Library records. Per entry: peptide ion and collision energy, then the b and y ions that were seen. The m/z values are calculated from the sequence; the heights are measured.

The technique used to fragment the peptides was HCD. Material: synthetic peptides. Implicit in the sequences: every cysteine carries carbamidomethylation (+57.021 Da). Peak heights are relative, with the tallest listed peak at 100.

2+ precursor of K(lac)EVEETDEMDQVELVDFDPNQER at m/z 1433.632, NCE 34
{"mz": 175.119, "i": 13}(y1) {"mz": 304.162, "i": 3}(y2)
{"mz": 330.166, "i": 20}(b2) {"mz": 429.234, "i": 17}(b3)
{"mz": 558.277, "i": 4}(b4) {"mz": 643.316, "i": 100}(y5)
{"mz": 687.320, "i": 5}(b5) {"mz": 758.343, "i": 4}(y6)
{"mz": 905.411, "i": 9}(y7) {"mz": 1020.438, "i": 22}(y8)
{"mz": 1119.506, "i": 10}(y9) {"mz": 1232.591, "i": 6}(y10)
{"mz": 1361.633, "i": 11}(y11) {"mz": 1703.787, "i": 3}(y14)

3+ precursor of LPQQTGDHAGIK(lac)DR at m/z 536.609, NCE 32
{"mz": 175.119, "i": 68}(y1) {"mz": 211.144, "i": 21}(b2)
{"mz": 290.146, "i": 9}(y2) {"mz": 302.177, "i": 3}(y4++)
{"mz": 366.206, "i": 4}(y6++) {"mz": 434.735, "i": 24}(y7++)
{"mz": 439.212, "i": 19}(b8++) {"mz": 467.261, "i": 3}(b4)
{"mz": 474.730, "i": 14}(b9++) {"mz": 490.262, "i": 27}(y3)
{"mz": 520.760, "i": 20}(y9++) {"mz": 571.283, "i": 37}(y10++)
{"mz": 603.346, "i": 15}(y4) {"mz": 635.313, "i": 56}(y11++)
{"mz": 660.367, "i": 100}(y5) {"mz": 699.342, "i": 38}(y12++)
{"mz": 717.355, "i": 1}(b13++) {"mz": 731.405, "i": 83}(y6)
{"mz": 740.357, "i": 13}(b7) {"mz": 747.868, "i": 60}(y13++)
{"mz": 868.464, "i": 9}(y7) {"mz": 948.453, "i": 2}(b9)
{"mz": 983.490, "i": 3}(y8) {"mz": 1005.475, "i": 5}(b10)
{"mz": 1040.512, "i": 9}(y9) {"mz": 1118.559, "i": 1}(b11)
{"mz": 1141.560, "i": 5}(y10) {"mz": 1269.618, "i": 2}(y11)

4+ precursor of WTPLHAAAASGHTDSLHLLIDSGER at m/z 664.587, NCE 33
{"mz": 175.119, "i": 100}(y1) {"mz": 288.134, "i": 28}(b2)
{"mz": 304.162, "i": 28}(y2) {"mz": 448.215, "i": 79}(y4)
{"mz": 563.242, "i": 53}(y5) {"mz": 579.624, "i": 14}(y16+++)
{"mz": 676.326, "i": 100}(y6) {"mz": 720.026, "i": 41}(y21+++)
{"mz": 728.376, "i": 25}(y13++) {"mz": 789.410, "i": 93}(y7)
{"mz": 790.072, "i": 17}(y23+++) {"mz": 902.494, "i": 50}(y8)
{"mz": 939.969, "i": 20}(y18++) {"mz": 975.487, "i": 38}(y19++)
{"mz": 1011.006, "i": 38}(y20++) {"mz": 1039.553, "i": 19}(y9)
{"mz": 1079.535, "i": 30}(y21++)

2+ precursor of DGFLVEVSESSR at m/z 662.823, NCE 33
{"mz": 173.056, "i": 12}(b2) {"mz": 175.119, "i": 48}(y1)
{"mz": 262.151, "i": 6}(y2) {"mz": 320.124, "i": 78}(b3)
{"mz": 349.183, "i": 10}(y3) {"mz": 433.208, "i": 16}(b4)
{"mz": 478.226, "i": 6}(y4) {"mz": 532.277, "i": 3}(b5)
{"mz": 565.258, "i": 32}(y5) {"mz": 664.326, "i": 39}(y6)
{"mz": 793.369, "i": 100}(y7) {"mz": 892.437, "i": 77}(y8)
{"mz": 1005.521, "i": 33}(y9) {"mz": 1150.526, "i": 4}(b11)

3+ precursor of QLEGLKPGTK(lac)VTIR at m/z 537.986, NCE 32
{"mz": 175.119, "i": 79}(y1) {"mz": 242.150, "i": 20}(b2)
{"mz": 288.203, "i": 12}(y2) {"mz": 344.721, "i": 2}(y5++)
{"mz": 371.193, "i": 9}(b3) {"mz": 389.251, "i": 35}(y3)
{"mz": 395.245, "i": 4}(y6++) {"mz": 423.756, "i": 2}(y7++)
{"mz": 472.282, "i": 92}(y8++) {"mz": 488.319, "i": 42}(y4)
{"mz": 536.330, "i": 49}(y9++) {"mz": 592.872, "i": 2}(y10++)
{"mz": 612.353, "i": 3}(b11++) {"mz": 621.382, "i": 25}(y11++)
{"mz": 669.393, "i": 11}(b6) {"mz": 685.904, "i": 39}(y12++)
{"mz": 688.435, "i": 8}(y5) {"mz": 742.446, "i": 10}(y13++)
{"mz": 789.483, "i": 5}(y6) {"mz": 823.467, "i": 1}(b8)
{"mz": 846.504, "i": 24}(y7) {"mz": 924.515, "i": 10}(b9)
{"mz": 943.557, "i": 100}(y8) {"mz": 1071.652, "i": 1}(y9)

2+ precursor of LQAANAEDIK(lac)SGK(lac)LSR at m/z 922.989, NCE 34
{"mz": 175.119, "i": 41}(y1) {"mz": 242.150, "i": 100}(b2)
{"mz": 262.151, "i": 16}(y2) {"mz": 313.187, "i": 69}(b3)
{"mz": 375.235, "i": 21}(y3) {"mz": 384.224, "i": 12}(b4)
{"mz": 498.267, "i": 3}(b5) {"mz": 569.304, "i": 10}(b6)
{"mz": 575.351, "i": 6}(y4) {"mz": 632.373, "i": 39}(y5)
{"mz": 719.405, "i": 73}(y6) {"mz": 813.374, "i": 4}(b8)
{"mz": 919.521, "i": 95}(y7) {"mz": 1032.605, "i": 69}(y8)
{"mz": 1147.632, "i": 95}(y9) {"mz": 1276.674, "i": 96}(y10)
{"mz": 1347.711, "i": 64}(y11) {"mz": 1461.754, "i": 74}(y12)
{"mz": 1532.792, "i": 48}(y13) {"mz": 1603.829, "i": 78}(y14)

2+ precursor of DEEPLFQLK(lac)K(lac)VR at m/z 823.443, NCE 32
{"mz": 175.119, "i": 100}(y1) {"mz": 245.077, "i": 64}(b2)
{"mz": 274.187, "i": 21}(y2) {"mz": 374.119, "i": 15}(b3)
{"mz": 458.285, "i": 13}(y6++) {"mz": 471.172, "i": 16}(b4)
{"mz": 474.303, "i": 23}(y3) {"mz": 531.819, "i": 1}(y7++)
{"mz": 586.795, "i": 4}(b9++) {"mz": 588.361, "i": 1}(y8++)
{"mz": 636.887, "i": 21}(y9++) {"mz": 674.420, "i": 21}(y4)
{"mz": 731.325, "i": 2}(b6) {"mz": 736.388, "i": 1}(b11++)
{"mz": 787.504, "i": 25}(y5) {"mz": 859.383, "i": 7}(b7)
{"mz": 915.562, "i": 52}(y6) {"mz": 972.467, "i": 5}(b8)
{"mz": 1062.631, "i": 62}(y7) {"mz": 1172.583, "i": 4}(b9)
{"mz": 1175.715, "i": 14}(y8) {"mz": 1272.767, "i": 27}(y9)

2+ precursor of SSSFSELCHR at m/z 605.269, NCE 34
{"mz": 175.071, "i": 14}(b2) {"mz": 175.119, "i": 33}(y1)
{"mz": 262.103, "i": 6}(b3) {"mz": 312.178, "i": 13}(y2)
{"mz": 401.187, "i": 14}(y6++) {"mz": 472.209, "i": 23}(y3)
{"mz": 474.721, "i": 9}(y7++) {"mz": 518.237, "i": 14}(y8++)
{"mz": 561.753, "i": 4}(y9++) {"mz": 585.293, "i": 31}(y4)
{"mz": 714.335, "i": 26}(y5) {"mz": 801.367, "i": 100}(y6)
{"mz": 948.436, "i": 28}(y7) {"mz": 1035.468, "i": 28}(y8)

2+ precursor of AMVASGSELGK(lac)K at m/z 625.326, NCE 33
{"mz": 147.113, "i": 6}(y1) {"mz": 203.085, "i": 100}(b2)
{"mz": 302.153, "i": 38}(b3) {"mz": 347.229, "i": 13}(y2)
{"mz": 373.190, "i": 5}(b4) {"mz": 404.250, "i": 35}(y3)
{"mz": 439.235, "i": 1}(y8++) {"mz": 474.753, "i": 1}(y9++)
{"mz": 517.334, "i": 22}(y4) {"mz": 524.288, "i": 1}(y10++)
{"mz": 646.377, "i": 9}(y5) {"mz": 733.409, "i": 14}(y6)
{"mz": 790.430, "i": 40}(y7) {"mz": 877.463, "i": 91}(y8)
{"mz": 948.500, "i": 100}(y9) {"mz": 1047.568, "i": 44}(y10)
{"mz": 1178.609, "i": 1}(y11)

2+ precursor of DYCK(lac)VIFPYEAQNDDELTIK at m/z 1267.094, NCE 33
{"mz": 147.113, "i": 26}(y1) {"mz": 260.197, "i": 19}(y2)
{"mz": 279.098, "i": 50}(b2) {"mz": 361.245, "i": 24}(y3)
{"mz": 603.371, "i": 22}(y5) {"mz": 718.398, "i": 34}(y6)
{"mz": 947.468, "i": 23}(y8) {"mz": 1075.527, "i": 12}(y9)
{"mz": 1146.564, "i": 30}(y10) {"mz": 1275.606, "i": 18}(y11)
{"mz": 1535.722, "i": 100}(y13) {"mz": 1682.791, "i": 50}(y14)

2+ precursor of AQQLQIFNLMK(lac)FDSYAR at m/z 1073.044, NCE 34
{"mz": 175.119, "i": 54}(y1) {"mz": 200.103, "i": 65}(b2)
{"mz": 246.156, "i": 10}(y2) {"mz": 328.162, "i": 87}(b3)
{"mz": 409.219, "i": 11}(y3) {"mz": 441.246, "i": 32}(b4)
{"mz": 496.251, "i": 91}(y4) {"mz": 569.304, "i": 10}(b5)
{"mz": 611.278, "i": 23}(y5) {"mz": 682.388, "i": 5}(b6)
{"mz": 758.347, "i": 36}(y6) {"mz": 958.463, "i": 34}(y7)
{"mz": 1089.503, "i": 53}(y8) {"mz": 1202.587, "i": 33}(y9)
{"mz": 1316.630, "i": 58}(y10) {"mz": 1463.699, "i": 100}(y11)
{"mz": 1576.783, "i": 52}(y12) {"mz": 1704.841, "i": 43}(y13)
{"mz": 1817.925, "i": 14}(y14)

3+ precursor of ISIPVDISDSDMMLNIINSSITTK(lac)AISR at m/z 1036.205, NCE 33
{"mz": 175.119, "i": 86}(y1) {"mz": 201.123, "i": 34}(b2)
{"mz": 262.151, "i": 41}(y2) {"mz": 314.207, "i": 19}(b3)
{"mz": 375.235, "i": 12}(y3) {"mz": 411.260, "i": 11}(b4)
{"mz": 446.272, "i": 29}(y4) {"mz": 510.329, "i": 8}(b5)
{"mz": 646.388, "i": 9}(y5) {"mz": 747.436, "i": 29}(y6)
{"mz": 848.484, "i": 76}(y7) {"mz": 940.499, "i": 10}(b9)
{"mz": 961.568, "i": 25}(y8) {"mz": 1040.542, "i": 25}(y18++)
{"mz": 1048.600, "i": 35}(y9) {"mz": 1135.632, "i": 48}(y10)
{"mz": 1142.558, "i": 31}(b11) {"mz": 1249.675, "i": 100}(y11)
{"mz": 1273.598, "i": 12}(b12) {"mz": 1362.759, "i": 77}(y12)
{"mz": 1517.723, "i": 13}(b14) {"mz": 1589.886, "i": 11}(y14)
{"mz": 1631.766, "i": 8}(b15)